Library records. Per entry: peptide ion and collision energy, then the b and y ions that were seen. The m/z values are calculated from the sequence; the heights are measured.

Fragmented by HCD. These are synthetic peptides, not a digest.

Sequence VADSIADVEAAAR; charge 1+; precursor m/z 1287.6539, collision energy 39
171.113 <12%> [b2], 175.119 <55%> [y1],
246.156 <10%> [y2], 286.140 <25%> [b3],
317.193 <10%> [y3], 373.172 <27%> [b4],
388.230 <52%> [y4], 486.256 <9%> [b5],
517.273 <8%> [y5], 557.293 <5%> [b6],
616.341 <100%> [y6], 672.320 <13%> [b7],
731.368 <6%> [y7], 771.388 <2%> [b8],
802.405 <3%> [y8], 900.431 <1%> [b9],
915.489 <2%> [y9], 1002.521 <42%> [y10],
1117.548 <3%> [y11], 1188.585 <1%> [y12]

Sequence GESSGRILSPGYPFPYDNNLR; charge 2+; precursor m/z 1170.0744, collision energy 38
175.119 <37%> [y1], 187.071 <6%> [b2],
274.103 <5%> [b3], 288.203 <7%> [y2],
402.246 <5%> [y3], 516.289 <100%> [y4],
574.258 <24%> [b6], 631.316 <7%> [y5],
687.342 <3%> [b7], 794.379 <3%> [y6],
800.426 <7%> [b8], 887.458 <10%> [b9],
891.432 <20%> [y7], 990.010 <3%> [y17^2],
1033.526 <3%> [y18^2], 1038.500 <5%> [y8],
1041.532 <9%> [b11], 1077.042 <12%> [y19^2],
1135.553 <27%> [y9], 1204.596 <17%> [b12],
1298.616 <3%> [y10], 1355.638 <7%> [y11],
1448.717 <11%> [b14], 1452.691 <31%> [y12],
1539.723 <13%> [y13], 1652.807 <9%> [y14],
1765.891 <5%> [y15], 1823.860 <17%> [b17]

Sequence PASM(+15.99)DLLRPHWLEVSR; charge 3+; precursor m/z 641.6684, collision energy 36
169.097 <57%> [b2], 175.119 <33%> [y1],
256.129 <15%> [b3], 262.151 <7%> [y2],
361.219 <29%> [y3], 463.746 <2%> [y7^2],
490.262 <14%> [y4], 512.272 <12%> [y8^2],
518.192 <3%> [b5], 567.790 <3%> [b10^2],
590.323 <18%> [y9^2], 603.346 <25%> [y5],
646.865 <25%> [y10^2], 703.407 <100%> [y11^2],
760.920 <52%> [y12^2], 789.425 <42%> [y6],
834.438 <7%> [y13^2], 877.954 <38%> [y14^2],
913.473 <36%> [y15^2], 926.484 <9%> [y7],
1023.537 <65%> [y8]

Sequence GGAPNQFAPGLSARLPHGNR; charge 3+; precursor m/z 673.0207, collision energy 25
186.087 <14%> [b3], 283.140 <19%> [b4],
397.183 <19%> [b5], 525.242 <23%> [b6],
637.857 <87%> [y12^2], 743.347 <34%> [b8],
746.910 <100%> [y14^2], 810.940 <37%> [y15^2],
867.961 <42%> [y16^2], 916.487 <49%> [y17^2]

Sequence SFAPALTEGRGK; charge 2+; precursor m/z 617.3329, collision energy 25
147.113 <1%> [y1], 204.134 <1%> [y2],
235.108 <22%> [b2], 306.145 <14%> [b3],
360.235 <1%> [y3], 380.719 <1%> [y7^2],
403.198 <1%> [b4], 416.238 <1%> [y8^2],
417.257 <3%> [y4], 464.764 <100%> [y9^2],
474.235 <2%> [b5], 500.283 <43%> [y10^2],
546.299 <3%> [y5], 573.817 <2%> [y11^2],
587.319 <3%> [b6], 647.347 <13%> [y6],
688.366 <1%> [b7], 760.431 <7%> [y7],
817.409 <1%> [b8], 831.468 <4%> [y8],
928.521 <34%> [y9], 999.558 <6%> [y10],
1030.532 <1%> [b10], 1087.553 <1%> [b11]

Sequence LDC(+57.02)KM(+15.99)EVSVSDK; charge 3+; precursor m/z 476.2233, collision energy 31
147.113 <61%> [y1], 229.118 <25%> [b2],
262.140 <19%> [y2], 349.172 <74%> [y3],
389.149 <4%> [b3], 397.165 <6%> [b6^2],
448.240 <29%> [y4], 519.760 <18%> [y9^2],
535.272 <100%> [y5], 599.776 <59%> [y10^2],
634.341 <17%> [y6], 657.289 <49%> [y11^2],
763.383 <20%> [y7], 793.322 <14%> [b6],
910.419 <16%> [y8], 1038.514 <5%> [y9]

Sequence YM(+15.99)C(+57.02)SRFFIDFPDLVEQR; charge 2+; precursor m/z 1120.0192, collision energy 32
175.119 <18%> [y1], 303.178 <42%> [y2],
311.106 <3%> [b2], 432.220 <4%> [y3],
531.289 <3%> [y4], 618.762 <1%> [b9^2],
644.373 <68%> [y5], 714.270 <2%> [b5],
759.400 <4%> [y6], 798.336 <1%> [b12^2],
841.438 <2%> [y13^2], 856.452 <12%> [y7],
884.954 <5%> [y14^2], 964.970 <4%> [y15^2],
1003.521 <100%> [y8], 1008.407 <1%> [b7],
1038.488 <1%> [y16^2], 1118.548 <10%> [y9],
1231.632 <6%> [y10], 1236.518 <27%> [b9],
1378.700 <6%> [y11], 1383.586 <2%> [b10],
1525.769 <6%> [y12], 1595.666 <5%> [b12],
1936.861 <2%> [b15]

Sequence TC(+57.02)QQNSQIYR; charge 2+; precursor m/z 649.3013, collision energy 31
175.119 <31%> [y1], 262.086 <64%> [b2],
338.182 <47%> [y2], 390.144 <19%> [b3],
451.266 <42%> [y3], 518.203 <10%> [b4],
518.762 <10%> [y8^2], 579.325 <19%> [y4],
598.777 <18%> [y9^2], 666.357 <29%> [y5],
780.400 <60%> [y6], 908.458 <69%> [y7],
1036.517 <100%> [y8]

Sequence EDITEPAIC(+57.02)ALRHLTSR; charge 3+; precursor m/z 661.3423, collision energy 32
175.119 <5%> [y1], 245.077 <13%> [b2],
358.161 <3%> [b3], 557.301 <3%> [y9^2],
613.342 <1%> [y5], 613.843 <1%> [y10^2],
649.362 <3%> [y11^2], 697.888 <100%> [y12^2],
762.409 <22%> [y13^2], 812.933 <44%> [y14^2],
869.475 <11%> [y15^2], 926.989 <1%> [y16^2],
1113.595 <5%> [y9]

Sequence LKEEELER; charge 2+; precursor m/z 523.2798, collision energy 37
175.119 <21%> [y1], 242.186 <9%> [b2],
304.162 <3%> [y2], 371.229 <6%> [b3],
417.246 <10%> [y3], 466.738 <23%> [y7^2],
500.271 <1%> [b4], 546.288 <14%> [y4],
629.314 <1%> [b5], 675.331 <31%> [y5],
804.373 <100%> [y6], 871.441 <1%> [b7],
932.468 <8%> [y7]

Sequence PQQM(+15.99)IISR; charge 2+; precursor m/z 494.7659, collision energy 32
175.119 <30%> [y1], 226.119 <100%> [b2],
262.151 <32%> [y2], 318.181 <4%> [y5^2],
354.177 <19%> [b3], 375.235 <29%> [y3],
382.210 <5%> [y6^2], 446.239 <22%> [y7^2],
488.319 <19%> [y4], 501.213 <9%> [b4],
614.297 <11%> [b5], 635.354 <26%> [y5],
727.381 <6%> [b6], 763.413 <76%> [y6],
891.472 <30%> [y7]

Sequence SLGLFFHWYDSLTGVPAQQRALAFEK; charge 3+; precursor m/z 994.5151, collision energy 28
147.113 <14%> [y1], 201.123 <9%> [b2],
258.145 <28%> [b3], 276.155 <11%> [y2],
371.229 <8%> [b4], 423.224 <11%> [y3],
494.261 <11%> [y4], 518.297 <5%> [b5],
581.322 <2%> [y10^2], 607.345 <2%> [y5],
629.849 <68%> [y11^2], 633.801 <4%> [b10^2],
665.366 <2%> [b6], 677.317 <9%> [b11^2],
679.383 <5%> [y12^2], 707.894 <8%> [y13^2],
758.418 <8%> [y14^2], 784.383 <7%> [b13^2],
802.425 <15%> [b7], 812.893 <6%> [b14^2],
814.960 <2%> [y15^2], 834.483 <2%> [y7],
858.476 <13%> [y16^2], 862.428 <2%> [b15^2],
915.989 <4%> [y17^2], 962.542 <7%> [y8],
988.504 <16%> [b8], 997.521 <15%> [y18^2],
1090.560 <26%> [y19^2], 1151.567 <8%> [b9],
1152.582 <6%> [b20^2], 1159.090 <19%> [y20^2],
1161.637 <7%> [y10], 1188.100 <2%> [b21^2],
1232.624 <13%> [y21^2], 1244.642 <6%> [b22^2],
1258.690 <100%> [y11], 1266.594 <11%> [b10],
1280.161 <6%> [b23^2], 1306.158 <6%> [y22^2],
1353.626 <10%> [b11], 1357.759 <4%> [y12],
1391.211 <2%> [y24^2], 1414.780 <8%> [y13],
1418.216 <4%> [b25^2], 1466.710 <5%> [b12],
1515.828 <5%> [y14], 1624.779 <9%> [b14],
1723.848 <10%> [b15]